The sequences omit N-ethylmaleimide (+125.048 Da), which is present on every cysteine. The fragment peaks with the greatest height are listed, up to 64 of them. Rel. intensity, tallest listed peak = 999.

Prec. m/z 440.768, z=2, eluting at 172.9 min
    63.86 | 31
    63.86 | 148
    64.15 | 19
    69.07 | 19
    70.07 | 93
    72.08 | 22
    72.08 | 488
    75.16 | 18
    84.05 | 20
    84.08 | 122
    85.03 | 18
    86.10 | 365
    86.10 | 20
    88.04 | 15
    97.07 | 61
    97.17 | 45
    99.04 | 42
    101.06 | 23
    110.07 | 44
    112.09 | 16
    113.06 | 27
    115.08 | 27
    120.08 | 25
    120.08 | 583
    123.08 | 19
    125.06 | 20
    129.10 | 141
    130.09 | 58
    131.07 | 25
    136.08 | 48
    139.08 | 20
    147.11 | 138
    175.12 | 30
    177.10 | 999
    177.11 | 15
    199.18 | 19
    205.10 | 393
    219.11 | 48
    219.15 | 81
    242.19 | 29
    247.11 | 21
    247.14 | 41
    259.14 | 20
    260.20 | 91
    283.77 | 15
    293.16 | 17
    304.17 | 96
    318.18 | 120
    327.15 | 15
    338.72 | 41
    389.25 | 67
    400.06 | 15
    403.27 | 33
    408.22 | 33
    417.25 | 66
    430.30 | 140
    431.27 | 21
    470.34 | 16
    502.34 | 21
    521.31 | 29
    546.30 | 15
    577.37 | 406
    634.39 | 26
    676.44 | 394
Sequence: GFVFGLIK - 98%
Chemical formula: C45H69N9O9
Intensity explained: 78%
Bonds covered: 5 of 7
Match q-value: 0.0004
Taxon: Drosophila melanogaster
Order not fixed by the main ion series: G1-F2, G5-L6
Peak identities:
    63.86 | 31 = none
    63.86 | 148 = none
    64.15 | 19 = none
    69.07 | 19 = none
    70.07 | 93 = none
    72.08 | 22 = none
    72.08 | 488 = Imm-V
    75.16 | 18 = none
    84.05 | 20 = none
    84.08 | 122 = Imm-K-NH3
    85.03 | 18 = none
    86.10 | 365 = Imm-L/I
    86.10 | 20 = none
    88.04 | 15 = none
    97.07 | 61 = none
    97.17 | 45 = none
    99.04 | 42 = none
    101.06 | 23 = none
    110.07 | 44 = none
    112.09 | 16 = none
    113.06 | 27 = none
    115.08 | 27 = none
    120.08 | 25 = none
    120.08 | 583 = Imm-F
    123.08 | 19 = none
    125.06 | 20 = none
    129.10 | 141 = y1-H2O
    130.09 | 58 = y1-NH3
    131.07 | 25 = none
    136.08 | 48 = none
    139.08 | 20 = none
    147.11 | 138 = y1
    175.12 | 30 = none
    177.10 | 999 = a2
    177.11 | 15 = none
    199.18 | 19 = none
    205.10 | 393 = b2
    219.11 | 48 = none
    219.15 | 81 = internal FV-CO
    242.19 | 29 = y2-H2O
    247.11 | 21 = none
    247.14 | 41 = internal FV
    259.14 | 20 = none
    260.20 | 91 = y2
    283.77 | 15 = none
    293.16 | 17 = none
    304.17 | 96 = b3
    318.18 | 120 = internal FGL
    327.15 | 15 = none
    338.72 | 41 = y6^2
    389.25 | 67 = none
    400.06 | 15 = none
    403.27 | 33 = none
    408.22 | 33 = none
    417.25 | 66 = internal VFGL
    430.30 | 140 = y4
    431.27 | 21 = internal FGLI
    470.34 | 16 = none
    502.34 | 21 = none
    521.31 | 29 = none
    546.30 | 15 = none
    577.37 | 406 = y5
    634.39 | 26 = none
    676.44 | 394 = y6

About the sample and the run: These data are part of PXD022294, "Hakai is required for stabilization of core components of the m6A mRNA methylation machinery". Biological source: Drosophila melanogaster. Cleavage enzyme: trypsin. The measurements used Q Exactive Plus as the mass spectrometer and HCD for fragmentation.